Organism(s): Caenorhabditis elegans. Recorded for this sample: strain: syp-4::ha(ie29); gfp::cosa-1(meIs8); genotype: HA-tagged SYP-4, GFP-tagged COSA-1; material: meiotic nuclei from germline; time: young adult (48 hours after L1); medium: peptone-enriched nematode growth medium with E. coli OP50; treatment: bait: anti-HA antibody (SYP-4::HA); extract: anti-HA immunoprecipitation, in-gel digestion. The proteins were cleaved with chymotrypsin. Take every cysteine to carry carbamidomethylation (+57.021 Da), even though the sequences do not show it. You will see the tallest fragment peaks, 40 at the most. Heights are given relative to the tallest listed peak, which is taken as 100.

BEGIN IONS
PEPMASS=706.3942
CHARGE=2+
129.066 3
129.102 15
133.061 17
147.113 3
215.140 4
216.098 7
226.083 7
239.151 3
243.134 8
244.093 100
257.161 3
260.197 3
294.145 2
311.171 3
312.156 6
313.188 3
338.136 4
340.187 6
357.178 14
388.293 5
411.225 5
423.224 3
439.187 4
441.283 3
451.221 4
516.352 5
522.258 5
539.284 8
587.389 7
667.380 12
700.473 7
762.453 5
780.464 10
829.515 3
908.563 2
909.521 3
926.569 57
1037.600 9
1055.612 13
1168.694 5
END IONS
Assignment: DQIEPELAQKIK
Reliability: 99%
Also possible: none found
Mods: none
Elemental formula: C62H106N16O21
Calculated mass: 1410.7718 Da
Bond coverage: 10 of 11
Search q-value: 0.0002
Taxon: Caenorhabditis elegans
Cleavage: one end was not made by the enzyme
Order taken from the database: D1-Q2
Fragment matches:
129.102 → y1-H2O
147.113 → y1
215.140 → internal IE-CO
216.098 → a2
226.083 → b2-H2O
243.134 → internal IE
244.093 → b2
257.161 → internal QK
260.197 → y2
313.188 → internal LAQ
340.187 → internal IEP
357.178 → b3
388.293 → y3
411.225 → internal PELA
441.283 → internal LAQK
516.352 → y4
539.284 → internal PELAQ
587.389 → y5
667.380 → internal PELAQK
700.473 → y6
829.515 → y7
908.563 → y8-H2O
926.569 → y8
1037.600 → y9-H2O
1055.612 → y9
1168.694 → y10